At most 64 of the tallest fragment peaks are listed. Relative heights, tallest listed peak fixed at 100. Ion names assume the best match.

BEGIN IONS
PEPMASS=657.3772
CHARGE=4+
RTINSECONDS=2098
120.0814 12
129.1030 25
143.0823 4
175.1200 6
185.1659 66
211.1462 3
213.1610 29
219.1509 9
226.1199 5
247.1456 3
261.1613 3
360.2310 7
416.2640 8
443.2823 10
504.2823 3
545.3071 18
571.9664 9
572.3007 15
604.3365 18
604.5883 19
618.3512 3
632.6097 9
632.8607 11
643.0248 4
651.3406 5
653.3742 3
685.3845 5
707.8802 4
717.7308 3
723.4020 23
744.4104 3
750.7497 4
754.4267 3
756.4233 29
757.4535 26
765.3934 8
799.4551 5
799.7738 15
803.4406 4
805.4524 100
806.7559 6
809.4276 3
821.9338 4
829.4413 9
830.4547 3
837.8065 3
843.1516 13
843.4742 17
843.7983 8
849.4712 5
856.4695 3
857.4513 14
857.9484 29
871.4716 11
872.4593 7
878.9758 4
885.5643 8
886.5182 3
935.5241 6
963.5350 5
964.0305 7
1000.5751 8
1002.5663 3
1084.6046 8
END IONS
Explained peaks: 175.1200 -> y1 | 416.2640 -> y3 | 545.3071 -> y4 | 757.4535 -> y6 | 885.5643 -> y7 | 443.2823 -> y7²⁺ | 1000.5751 -> y8 | 849.4712 -> y14²⁺ | 963.5350 -> y16²⁺ | 685.3845 -> y17³⁺ | 1084.6046 -> y18²⁺ | 723.4020 -> y18³⁺ | 756.4233 -> y19³⁺ | 805.4524 -> y20³⁺ | 604.3365 -> y20⁴⁺ | 843.1516 -> y21³⁺ | 632.6097 -> y21⁴⁺ | 213.1610 -> b2 | 360.2310 -> b3 | 871.4716 -> b15²⁺ | 935.5241 -> b16²⁺ | 185.1659 -> a2 | 219.1509 -> internal FV-CO | 247.1456 -> internal FV | 261.1613 -> internal IF | 120.0814 -> imm F | 604.5883 -> y20⁴⁺ M+1 | 632.8607 -> y21⁴⁺ M+1 | 964.0305 -> y16²⁺ M+1
Candidate: VIFVNKLDRENANLDKVLEQLR
Probability correct: 0.99
Molecular formula: C116H196N34O35
Monoisotopic mass: 2625.4602 Da
Matched intensity: 66%
Measured neutral mass: 2625.480 Da

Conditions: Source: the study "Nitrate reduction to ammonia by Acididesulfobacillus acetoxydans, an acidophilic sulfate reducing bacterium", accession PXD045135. The biological source of the sample is Acididesulfobacillus acetoxydans. Recorded for this sample: strain: DSM 29876; material: cells; medium: anoxic basal medium with glycerol and yeast extract; time: mid-exponential phase; treatment: sulfate as electron acceptor (20 mM sulfate). The proteins underwent trypsin digestion. Instrument: Orbitrap Exploris 480 (fragmentation by HCD).